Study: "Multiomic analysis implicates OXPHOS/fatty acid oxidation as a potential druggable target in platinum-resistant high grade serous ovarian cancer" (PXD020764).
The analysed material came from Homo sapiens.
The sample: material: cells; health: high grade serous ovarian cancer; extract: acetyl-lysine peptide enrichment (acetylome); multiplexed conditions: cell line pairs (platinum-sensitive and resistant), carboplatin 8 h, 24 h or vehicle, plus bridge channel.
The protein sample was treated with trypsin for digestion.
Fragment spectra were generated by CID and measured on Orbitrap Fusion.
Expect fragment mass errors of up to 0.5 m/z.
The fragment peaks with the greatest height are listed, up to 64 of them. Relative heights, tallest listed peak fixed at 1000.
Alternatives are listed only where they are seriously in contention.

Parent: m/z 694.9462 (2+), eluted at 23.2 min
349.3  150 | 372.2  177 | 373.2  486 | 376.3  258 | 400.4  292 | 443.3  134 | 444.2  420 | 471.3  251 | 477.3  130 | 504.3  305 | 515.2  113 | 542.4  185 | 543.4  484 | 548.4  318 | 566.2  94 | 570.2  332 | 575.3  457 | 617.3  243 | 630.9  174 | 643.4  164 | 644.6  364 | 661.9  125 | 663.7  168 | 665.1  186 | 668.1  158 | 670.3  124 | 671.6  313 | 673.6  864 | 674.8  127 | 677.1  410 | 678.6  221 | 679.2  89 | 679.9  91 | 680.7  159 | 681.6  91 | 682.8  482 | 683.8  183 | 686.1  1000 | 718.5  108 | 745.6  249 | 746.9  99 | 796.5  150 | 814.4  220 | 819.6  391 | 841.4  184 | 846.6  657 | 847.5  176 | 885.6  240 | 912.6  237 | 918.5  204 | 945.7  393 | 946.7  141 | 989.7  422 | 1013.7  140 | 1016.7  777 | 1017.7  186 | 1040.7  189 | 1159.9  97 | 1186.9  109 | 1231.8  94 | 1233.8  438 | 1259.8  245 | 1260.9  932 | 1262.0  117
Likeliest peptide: [+229.1629]-TLVTVAAAGK[+229.1629] (98%)
PTMs: a TMT 6/10/11-plex tag on the N-terminus and a TMT 6/10/11-plex tag on K10; Molecular formula: C57[13C]8H115N13[15N]2O17; Monoisotopic mass: 1387.8804 Da; Matched intensity: 37%; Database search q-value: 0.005; Species: Homo sapiens; Measured neutral mass: 1387.878 Da; Order not shown by the fragments: T1-L2, V5-A6, A8-G9
Identified fragments: 686.1: p-H2O(2+), 846.6: y7, 373.2: y6(2+), 543.4: b3, 575.3: y4, 444.2: b2, 945.7: y8, 644.6: b4, 504.3: y3, 376.3: y1, 745.6: y6, 885.6: b7, 814.4: b6, 1040.7: y9-H2O, 847.5: y7 iso1, 796.5: b6-H2O, 946.7: y8 iso1, 1013.7: b9, 515.2: a3